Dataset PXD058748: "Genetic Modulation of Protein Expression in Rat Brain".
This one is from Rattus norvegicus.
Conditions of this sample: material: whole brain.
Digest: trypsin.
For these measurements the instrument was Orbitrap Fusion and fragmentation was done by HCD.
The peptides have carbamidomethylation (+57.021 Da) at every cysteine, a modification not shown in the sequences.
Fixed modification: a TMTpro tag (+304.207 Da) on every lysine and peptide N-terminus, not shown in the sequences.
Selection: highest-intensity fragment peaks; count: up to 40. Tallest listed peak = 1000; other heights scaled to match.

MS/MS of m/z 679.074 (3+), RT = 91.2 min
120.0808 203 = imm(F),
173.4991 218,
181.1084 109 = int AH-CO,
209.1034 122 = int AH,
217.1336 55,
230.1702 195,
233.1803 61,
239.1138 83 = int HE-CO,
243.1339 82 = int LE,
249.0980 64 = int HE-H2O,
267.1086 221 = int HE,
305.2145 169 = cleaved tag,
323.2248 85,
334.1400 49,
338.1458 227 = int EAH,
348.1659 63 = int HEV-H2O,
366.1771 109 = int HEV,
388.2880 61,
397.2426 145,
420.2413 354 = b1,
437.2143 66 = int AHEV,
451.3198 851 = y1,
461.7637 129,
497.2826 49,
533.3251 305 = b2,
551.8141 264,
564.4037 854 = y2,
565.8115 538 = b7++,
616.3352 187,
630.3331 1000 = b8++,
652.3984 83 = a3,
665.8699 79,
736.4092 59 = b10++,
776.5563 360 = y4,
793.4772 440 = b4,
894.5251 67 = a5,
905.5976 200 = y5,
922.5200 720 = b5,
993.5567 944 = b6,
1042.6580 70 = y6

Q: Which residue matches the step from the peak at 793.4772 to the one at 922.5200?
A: The residue matching the gap of 129.0428 is glutamate (E), residue mass 129.0426.

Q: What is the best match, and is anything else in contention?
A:
- DLFLEAHEVILK [0.99]

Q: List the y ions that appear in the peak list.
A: y1, y2, y4, y5 and y6.

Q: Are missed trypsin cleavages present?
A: Count: 0.

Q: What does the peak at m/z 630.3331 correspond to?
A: For m/z 630.3331, the assignment is b8++: the first 8 residues (DLFLEAHE), charge 2+.